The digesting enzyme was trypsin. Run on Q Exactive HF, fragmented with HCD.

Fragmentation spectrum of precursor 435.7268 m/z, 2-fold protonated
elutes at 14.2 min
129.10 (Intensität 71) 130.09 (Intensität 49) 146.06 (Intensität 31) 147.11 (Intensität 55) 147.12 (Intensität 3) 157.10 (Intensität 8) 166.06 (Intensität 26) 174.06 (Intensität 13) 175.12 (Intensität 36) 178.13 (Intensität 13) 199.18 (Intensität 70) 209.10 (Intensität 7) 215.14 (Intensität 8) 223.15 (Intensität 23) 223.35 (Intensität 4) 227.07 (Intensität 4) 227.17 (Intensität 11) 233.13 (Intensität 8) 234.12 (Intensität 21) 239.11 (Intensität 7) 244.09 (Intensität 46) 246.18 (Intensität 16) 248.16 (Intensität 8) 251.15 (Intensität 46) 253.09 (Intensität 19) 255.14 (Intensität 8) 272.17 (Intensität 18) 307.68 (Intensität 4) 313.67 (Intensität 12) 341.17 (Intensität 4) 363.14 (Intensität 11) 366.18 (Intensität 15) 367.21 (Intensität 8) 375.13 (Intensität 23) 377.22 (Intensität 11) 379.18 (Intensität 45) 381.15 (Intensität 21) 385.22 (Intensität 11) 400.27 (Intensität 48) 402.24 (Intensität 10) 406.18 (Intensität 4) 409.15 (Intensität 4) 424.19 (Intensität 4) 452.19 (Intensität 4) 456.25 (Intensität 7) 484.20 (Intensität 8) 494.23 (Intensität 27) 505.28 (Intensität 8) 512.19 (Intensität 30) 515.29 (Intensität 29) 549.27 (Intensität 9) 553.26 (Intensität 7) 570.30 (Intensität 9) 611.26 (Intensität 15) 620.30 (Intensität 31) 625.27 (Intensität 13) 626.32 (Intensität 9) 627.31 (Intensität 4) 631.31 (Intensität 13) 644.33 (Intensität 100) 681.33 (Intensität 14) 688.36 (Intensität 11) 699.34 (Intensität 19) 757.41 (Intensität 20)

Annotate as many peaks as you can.
y1 +K (147.11); y2 +V (246.18); y3 +M (377.22); y4 +Q (505.28); y5 +D (620.30); y6++ +H (379.18); b2 +LH (251.15); b3 +D (366.18); b4 +Q (494.23); b5 +M (625.27); y1-H2O (129.10); y1-NH3 (130.09); a2 (223.15); internal-DQM (375.13); internal-HDQ (381.15); internal-HDQM (512.19)

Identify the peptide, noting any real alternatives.
LHDQMVK
Probability correct: 99%
Alternative assignments: none found

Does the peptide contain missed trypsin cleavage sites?
The peptide contains none.

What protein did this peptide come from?
Ubiquitin conjugation factor E4 A (Ube4a, E9Q735), residues 525 to 531.